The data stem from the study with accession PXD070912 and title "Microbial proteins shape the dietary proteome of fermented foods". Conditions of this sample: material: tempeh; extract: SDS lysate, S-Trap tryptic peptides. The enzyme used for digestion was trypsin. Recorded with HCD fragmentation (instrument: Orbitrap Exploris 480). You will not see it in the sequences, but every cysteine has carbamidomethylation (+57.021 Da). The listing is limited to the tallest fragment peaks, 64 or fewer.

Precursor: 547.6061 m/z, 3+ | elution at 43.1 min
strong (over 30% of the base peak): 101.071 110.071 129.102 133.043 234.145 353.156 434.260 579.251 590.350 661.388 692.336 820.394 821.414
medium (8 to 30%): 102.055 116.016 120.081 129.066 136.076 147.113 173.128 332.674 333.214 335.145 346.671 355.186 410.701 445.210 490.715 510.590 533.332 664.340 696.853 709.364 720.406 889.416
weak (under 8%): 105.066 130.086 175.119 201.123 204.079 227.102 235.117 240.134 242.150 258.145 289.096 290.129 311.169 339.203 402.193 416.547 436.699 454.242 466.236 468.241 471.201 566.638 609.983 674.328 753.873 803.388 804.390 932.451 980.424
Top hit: SQHPELQCAGVTVSK
Certainty: firm
Modifications: only the fixed ones
Precursor error: -1.4 ppm
Residues the ladder does not order: S1-H3, P4-E5
Annotation: y6 = 590.350; y8 = 821.414; y7 = 661.388; imm. C(cam) = 133.043; b6 = 692.336; imm. Q = 101.071; b7 = 820.394; b5 = 579.251; y4 = 434.260; imm. H = 110.071; b3 = 353.156; y1-H2O = 129.102; y2 = 234.145; b7++ = 410.701; int VT-CO = 173.128; int AG = 129.066; b6++ = 346.671; y3 = 333.214; a6 = 664.340; imm. E = 102.055; y1 = 147.113; y5 = 533.332; b8++ = 490.715; b3-H2O = 335.145; int VT = 201.123; y9-NH3 = 932.451; int GVT = 258.145; b5++ = 290.129; int GVT-H2O = 240.134; int PE = 227.102; y9-H2O++ = 466.236; int QC = 289.096; b8 = 980.424; y8-NH3 = 804.390; int LQ = 242.150; b6-H2O = 674.328; int HP = 235.117; y1-NH3 = 130.086